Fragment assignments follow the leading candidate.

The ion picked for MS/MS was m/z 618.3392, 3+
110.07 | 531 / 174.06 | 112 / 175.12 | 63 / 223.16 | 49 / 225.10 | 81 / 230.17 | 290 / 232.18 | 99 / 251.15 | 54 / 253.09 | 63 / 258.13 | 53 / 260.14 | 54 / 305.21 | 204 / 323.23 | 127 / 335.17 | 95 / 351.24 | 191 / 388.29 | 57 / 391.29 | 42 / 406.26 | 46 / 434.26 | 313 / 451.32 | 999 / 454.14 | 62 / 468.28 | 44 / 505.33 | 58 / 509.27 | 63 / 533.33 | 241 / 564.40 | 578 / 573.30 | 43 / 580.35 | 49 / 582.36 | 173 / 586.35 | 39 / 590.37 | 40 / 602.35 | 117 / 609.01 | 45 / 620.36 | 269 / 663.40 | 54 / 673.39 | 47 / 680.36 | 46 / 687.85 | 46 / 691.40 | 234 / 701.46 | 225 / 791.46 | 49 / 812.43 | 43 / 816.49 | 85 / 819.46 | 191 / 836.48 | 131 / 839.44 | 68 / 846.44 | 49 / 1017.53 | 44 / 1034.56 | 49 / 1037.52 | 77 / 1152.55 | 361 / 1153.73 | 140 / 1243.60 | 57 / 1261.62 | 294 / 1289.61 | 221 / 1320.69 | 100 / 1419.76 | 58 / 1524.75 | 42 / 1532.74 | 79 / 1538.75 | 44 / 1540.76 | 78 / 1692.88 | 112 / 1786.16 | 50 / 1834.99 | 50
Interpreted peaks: 451.32 y1, 564.40 y2, 701.46 y3, 351.24 y3^2, 816.49 y4, 1034.56 y5, 1320.69 y8, 1419.76 y9, 434.26 b1, 533.33 b2, 620.36 b3, 691.40 b4, 819.46 b5, 1037.52 b6, 1152.55 b7, 1289.61 b8, 1017.53 y5-NH3, 509.27 y5-NH3^2, 573.30 y6-NH3^2, 602.35 b3-H2O, 673.39 b4-H2O, 406.26 a1, 505.33 a2, 663.40 a4, 791.46 a5, 1261.62 a8, 223.16 int HL-CO, 225.10 int DH-CO, 251.15 int HL, 253.09 int DH, 110.07 imm H, 305.21 tag ion
Best match: (tmtpro)-EVSAQW(diox)DHLK(tmtpro)
How sure: strong
Mods: a TMTpro tag on the N-terminus, dioxidation on W6 and a TMTpro tag on K10
Elemental formula: C70[13C]14H131N17[15N]4O25
Calculated mass: 1851.9976 Da
Mass error: -1.0 ppm
Matched intensity: 71%
Protein: Spectrin beta chain, erythrocytic (Sptb, P15508)
Protein positions: 712-721
Precursor neutral mass: 1851.996 Da
Stretches of unproven order: none

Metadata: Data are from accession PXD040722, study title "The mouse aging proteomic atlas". The specimen is from Mus musculus. Proteins were digested with trypsin. The instrument used was Orbitrap Fusion Lumos.